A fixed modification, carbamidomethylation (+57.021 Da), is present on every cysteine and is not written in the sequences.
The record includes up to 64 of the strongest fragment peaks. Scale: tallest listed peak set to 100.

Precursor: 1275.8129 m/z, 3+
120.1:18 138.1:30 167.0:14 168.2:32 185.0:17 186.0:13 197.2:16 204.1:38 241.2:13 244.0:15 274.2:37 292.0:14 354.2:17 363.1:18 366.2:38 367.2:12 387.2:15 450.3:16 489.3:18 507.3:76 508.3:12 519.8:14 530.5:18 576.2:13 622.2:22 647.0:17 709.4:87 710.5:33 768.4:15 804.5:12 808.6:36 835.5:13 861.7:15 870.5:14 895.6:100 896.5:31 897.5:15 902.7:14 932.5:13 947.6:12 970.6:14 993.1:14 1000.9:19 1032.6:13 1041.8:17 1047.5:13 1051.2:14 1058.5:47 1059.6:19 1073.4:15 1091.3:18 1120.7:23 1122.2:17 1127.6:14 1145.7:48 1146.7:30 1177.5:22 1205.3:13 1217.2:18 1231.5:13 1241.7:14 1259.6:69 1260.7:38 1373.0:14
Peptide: KRS[Phospho]S[Phospho]S[Phospho]EDDDLDVESDFDDASINSYSVSDGSTSR
How sure: doubtful
Other possibilities: KRS[Phospho]S[Phospho]SEDDDLDVES[Phospho]DFDDASINSYSVSDGSTSR, doubtful; KRS[Phospho]SS[Phospho]EDDDLDVES[Phospho]DFDDASINSYSVSDGSTSR, doubtful; KRS[Phospho]S[Phospho]SEDDDLDVESDFDDAS[Phospho]INSYSVSDGSTSR, doubtful
Observed mass: 3824.417 Da
Fragment matches for the leading candidate: Imm-F 120.1 | y4+ 450.3 | y5-H2O+ 489.3 | y5+ 507.3 | y5+ iso1 508.3 | y7+ 709.4 | y7+ iso1 710.5 | y8+ 808.6 | y9+ 895.6 | y9+ iso1 896.5 | y10+ 1058.5 | y10+ iso1 1059.6 | b17++ 1091.3 | y11-H2O+ 1127.6 | y11+ 1145.7 | y11+ iso1 1146.7 | y12+ 1259.6 | y12+ iso1 1260.7

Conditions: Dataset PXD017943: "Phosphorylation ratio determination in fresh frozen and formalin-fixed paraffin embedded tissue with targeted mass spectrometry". In terms of species, the sample is from Homo sapiens. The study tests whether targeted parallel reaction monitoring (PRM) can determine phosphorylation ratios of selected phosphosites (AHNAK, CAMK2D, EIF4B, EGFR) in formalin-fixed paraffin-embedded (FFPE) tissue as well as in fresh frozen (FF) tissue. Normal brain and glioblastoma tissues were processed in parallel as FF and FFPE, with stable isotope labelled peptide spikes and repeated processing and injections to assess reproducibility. Conditions of this sample: material: fresh frozen brain tissue; clinical group: glioblastoma multiforme. Acquisition instrument: Orbitrap Fusion Lumos. Fragments were measured at unit resolution, so match them within 0.5 m/z.